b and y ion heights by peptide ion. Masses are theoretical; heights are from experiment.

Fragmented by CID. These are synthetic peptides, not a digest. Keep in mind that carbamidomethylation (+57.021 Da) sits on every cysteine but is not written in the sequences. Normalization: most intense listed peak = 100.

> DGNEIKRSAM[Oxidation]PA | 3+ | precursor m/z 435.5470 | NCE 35
173.0557 1 b2
187.1077 15 y2
287.0986 1 b3
329.1638 1 b6^2
334.1431 1 y3
388.7078 1 y7^2
407.2143 2 b7^2
445.2498 2 y8^2
486.2489 1 b9^2
529.2253 2 b5
559.7666 100 b10^2
566.7926 6 y10^2
595.3033 7 y11^2
608.2930 4 b11^2
648.3134 1 y6
657.3203 1 b6
776.4083 1 y7
813.4213 1 b7
889.4924 1 y8
900.4534 1 b8
971.4905 1 b9
1018.5350 1 y9

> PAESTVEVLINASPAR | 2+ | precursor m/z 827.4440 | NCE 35
246.1561 1 y2
298.1397 14 b3
343.2088 52 y3
385.1718 7 b4
421.2481 5 y8^2
430.2408 67 y4
486.2195 7 b5
501.2780 23 y5
535.3036 3 y10^2
585.2878 17 b6
615.3209 100 y6
635.3617 2 y12^2
714.3304 34 b7
728.4050 87 y7
743.3990 5 y14^2
813.3989 43 b8
841.4890 86 y8
926.4829 56 b9
940.5574 54 y9
1039.5670 48 b10
1069.6000 89 y10
1153.6100 17 b11
1168.6685 34 y11
1224.6471 63 b12
1269.7162 13 y12
1311.6791 55 b13
1356.7482 12 y13
1408.7318 1 b14
1479.7689 11 b15
1485.7908 8 y14
1556.8279 1 y15

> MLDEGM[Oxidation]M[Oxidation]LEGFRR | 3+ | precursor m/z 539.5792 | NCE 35
175.1190 1 y1
245.1318 6 b2
268.1586 1 y4^2
331.2201 1 y2
332.6799 1 y5^2
360.1588 2 b3
389.2219 1 y6^2
462.7396 1 y7^2
478.2885 1 y3
489.2014 2 b4
535.3099 1 y4
536.2573 1 y8^2
546.2228 1 b5
564.7681 8 y9^2
629.2894 10 y10^2
664.3525 1 y5
686.8029 100 y11^2
693.2582 1 b6
721.8093 1 b12^2
743.3448 30 y12^2
777.4366 1 y6
840.2936 1 b7
924.4720 1 y7
953.3777 1 b8
1071.5074 1 y8
1082.4203 1 b9

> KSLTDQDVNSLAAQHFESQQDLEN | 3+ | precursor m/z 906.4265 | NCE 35
262.1034 1 y2
329.2183 1 b3
337.1794 4 b6^2
375.1874 3 y3
430.2660 2 b4
444.2271 1 b8^2
490.2144 3 y4
501.2485 1 b9^2
545.2930 3 b5
601.3066 5 b11^2
618.2729 7 y5
636.8251 2 b12^2
672.3437 7 b13^2
673.3515 3 b6
687.7997 4 y11^2
736.3730 6 b14^2
746.3315 9 y6
758.8368 5 y13^2
788.3785 10 b7
804.9025 18 b15^2
815.3788 8 y14^2
833.3635 24 y7
858.8948 12 y15^2
878.4366 24 b16^2
887.4469 11 b8
942.9579 100 b17^2
962.4061 3 y8
965.4505 4 y17^2
1001.4898 6 b9
1022.9640 4 y18^2
1086.9933 3 y19^2
1088.5219 5 b10
1109.4746 7 y9
1144.5067 5 y20^2
1172.0460 40 b21^2
1201.6060 3 b11
1246.5334 4 y10
1251.5726 1 y22^2
1272.6431 3 b12
1293.1094 20 b23^2
1295.0886 21 y23^2
1343.6802 3 b13
1374.5920 1 y11
1445.6292 1 y12
1471.7388 2 b14
1516.6663 2 y13
1830.8253 1 y16
1971.9407 1 b18

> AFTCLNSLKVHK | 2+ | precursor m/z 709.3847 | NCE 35
219.1128 6 b2
284.1717 25 y2
320.1605 9 b3
356.2292 2 y6^2
383.2401 25 y3
413.2507 3 y7^2
469.7927 4 y8^2
480.1911 4 b4
511.3351 28 y4
518.2682 5 b9^2
549.8080 28 y9^2
593.2752 12 b5
600.3319 100 y10^2
624.4191 20 y5
636.3319 82 b11^2
673.8661 21 y11^2
707.3181 1 b6
794.3502 9 b7
825.4941 53 y7
907.4342 13 b8
938.5782 27 y8
1035.5292 10 b9
1098.6088 18 y9
1134.5975 66 b10
1199.6565 13 y10
1271.6565 28 b11

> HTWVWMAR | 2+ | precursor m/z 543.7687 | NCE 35
175.1190 3 y1
239.1139 36 b2
246.1561 2 y2
282.1416 1 y4^2
355.6741 1 b5^2
377.1966 5 y3
421.1943 1 b6^2
425.1932 7 b3
456.7129 1 b7^2
475.2393 2 y7^2
524.2616 8 b4
563.2759 21 y4
662.3443 24 y5
710.3409 3 b5
841.3814 2 b6
848.4236 100 y6
912.4185 4 b7
949.4713 40 y7

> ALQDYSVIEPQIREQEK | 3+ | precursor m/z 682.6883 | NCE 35
202.6106 1 y3^2
276.1554 1 y2
313.1870 2 b3
401.7245 1 y6^2
404.2140 1 y3
428.2140 4 b4
514.2802 13 y8^2
533.2566 1 y4
578.8015 22 y9^2
591.2773 10 b5
635.3435 50 y10^2
689.3577 1 y5
728.3937 66 y12^2
777.3777 4 b7
809.9254 30 y13^2
821.9254 1 b14^2
867.4388 83 y14^2
885.9547 1 b15^2
890.4618 3 b8
930.5003 1 y7
931.4681 100 y15^2
950.4760 1 b16^2
988.0102 1 y16^2
1019.5044 2 b9
1027.5531 2 y8
1116.5571 1 b10
1156.5957 1 y9
1244.6157 1 b11
1269.6797 1 y10
1357.6998 1 b12

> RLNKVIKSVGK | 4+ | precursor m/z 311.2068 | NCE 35
135.5999 1 b2^2
147.1128 4 y1
152.1050 2 y3^2
171.4483 1 b4^3
195.6210 11 y4^2
204.1343 31 y2
211.1428 1 y6^3
242.1658 7 b6^3
244.1656 11 y7^3
256.6688 1 b4^2
259.6685 4 y5^2
270.1924 15 b2
286.8639 10 y8^3
303.2027 7 y3
306.2030 9 b5^2
316.2105 9 y6^2
324.8782 1 y9^3
362.5729 8 y10^3
362.7451 8 b6^2
365.7447 36 y7^2
365.9048 36 b10^3
384.2354 10 b3
390.2347 15 y4
426.7925 100 b7^2
429.7922 1 y8^2
486.8137 1 y9^2
512.3303 14 b4
518.3297 5 y5
519.8428 1 b9^2
543.3557 1 y10^2
548.3535 1 b10^2
611.3987 1 b5
724.4828 1 b6

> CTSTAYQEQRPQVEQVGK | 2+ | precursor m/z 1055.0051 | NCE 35
303.2027 3 y3
349.1176 1 b3
431.2613 13 y4
450.1653 2 b4
520.7960 1 y9^2
521.2025 3 b5
560.3038 20 y5
613.2670 1 b10^2
649.3466 3 y11^2
659.3723 9 y6
661.7933 1 b11^2
684.2657 2 b6
725.8226 1 b12^2
775.3568 3 b13^2
787.4308 3 y7
794.9075 16 y13^2
812.3243 4 b7
830.4261 17 y14^2
839.8781 6 b14^2
880.9500 25 y15^2
884.4836 76 y8
903.9074 22 b15^2
924.4659 23 y16^2
941.3669 9 b8
953.4416 31 b16^2
974.9898 7 y17^2
981.9523 10 b17^2
1040.5847 34 y9
1069.4255 2 b9
1168.6433 40 y10
1225.5266 100 b10
1297.6859 38 y11
1322.5793 2 b11
1425.7445 27 y12
1450.6379 16 b12
1549.7064 32 b13
1588.8077 23 y13
1659.8448 8 y14
1678.7489 31 b14
1760.8926 2 y15
1806.8075 16 b15
1847.9246 1 y16
1905.8760 15 b16
1948.9723 1 y17
1962.8975 2 b17